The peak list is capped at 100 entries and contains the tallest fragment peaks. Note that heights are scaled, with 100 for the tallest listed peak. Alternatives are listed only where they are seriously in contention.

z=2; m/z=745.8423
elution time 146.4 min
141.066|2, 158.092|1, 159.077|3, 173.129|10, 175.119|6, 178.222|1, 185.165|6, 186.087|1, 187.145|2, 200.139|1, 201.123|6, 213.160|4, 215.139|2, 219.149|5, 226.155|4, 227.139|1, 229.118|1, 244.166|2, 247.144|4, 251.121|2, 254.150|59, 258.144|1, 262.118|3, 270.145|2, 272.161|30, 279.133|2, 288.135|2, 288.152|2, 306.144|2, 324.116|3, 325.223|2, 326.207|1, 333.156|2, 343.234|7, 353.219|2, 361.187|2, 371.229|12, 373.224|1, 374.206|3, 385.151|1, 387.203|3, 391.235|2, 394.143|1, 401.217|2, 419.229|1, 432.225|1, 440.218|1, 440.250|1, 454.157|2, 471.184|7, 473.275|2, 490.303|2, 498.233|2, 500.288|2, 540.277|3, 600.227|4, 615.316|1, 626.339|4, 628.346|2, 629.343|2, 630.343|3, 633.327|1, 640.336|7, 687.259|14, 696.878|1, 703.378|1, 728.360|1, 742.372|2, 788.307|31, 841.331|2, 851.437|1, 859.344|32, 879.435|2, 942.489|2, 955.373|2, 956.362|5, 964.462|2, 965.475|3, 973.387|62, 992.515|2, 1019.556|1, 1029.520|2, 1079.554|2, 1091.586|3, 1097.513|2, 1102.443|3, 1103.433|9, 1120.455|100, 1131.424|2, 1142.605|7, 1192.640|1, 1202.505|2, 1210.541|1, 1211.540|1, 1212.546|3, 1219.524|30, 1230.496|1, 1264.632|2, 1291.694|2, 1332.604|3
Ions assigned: 175.119 [y1 +R], 324.116 [y2 +C(+45.99)], 471.184 [y3 +F], 600.227 [y4 +E], 687.259 [y5 +S], 788.307 [y6 +T], 859.344 [y7 +A], 973.387 [y8 +N], 1120.455 [y9 +F], 1219.524 [y10 +V], 1332.604 [y11 +I], 159.077 [b2 +GT], 272.161 [b3 +I], 371.229 [b4 +V], 703.378 [b7 +FNA], 158.092 [y1-NH3], 454.157 [y3-NH3], 841.331 [y7-H2O], 955.373 [y8-H2O], 956.362 [y8-NH3], 1102.443 [y9-H2O], 1103.433 [y9-NH3], 1202.505 [y10-NH3], 141.066 [b2-H2O], 254.150 [b3-H2O], 353.219 [b4-H2O], 500.288 [b5-H2O], 615.316 [b6-NH3], 244.166 [a3], 343.234 [a4], 185.165 [internal IV-CO], 186.087 [internal NA], 187.145 [internal TI-CO], 213.160 [internal IV], 215.139 [internal TI], 219.149 [internal VF-CO], 247.144 [internal VF], 262.118 [internal FN], 333.156 [internal FNA], 361.187 [internal VFN], 432.225 [internal VFNA]
Proposed sequence: GTIVFNATSEFC(+45.99)R
P(correct): 99%
Mods: methylthio (MMTS) blocking on C12 | Bond coverage: 11 of 12 | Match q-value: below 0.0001 | From protein: U4/U6.U5 tri-snRNP-associated protein 1 (Sart1, Q9Z315) | Protein positions: 555-567 | Species: Mus musculus | Residues the ladder does not order: G1-T2

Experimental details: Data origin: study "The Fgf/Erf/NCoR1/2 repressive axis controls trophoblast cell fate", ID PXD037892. Biological source: Mus musculus. Conditions of this sample: strain: TSGFP trophoblast stem cell line; material: trophoblast stem cells; genotype: Tbl1x-3xFlag overexpression; treatment: PD0325901; dose: 3 µM; extract: anti-FLAG co-immunoprecipitation of nuclear extract, on-bead digest; method: Orbitrap Fusion Lumos. Digestion was done with trypsin. The fragmentation method was HCD.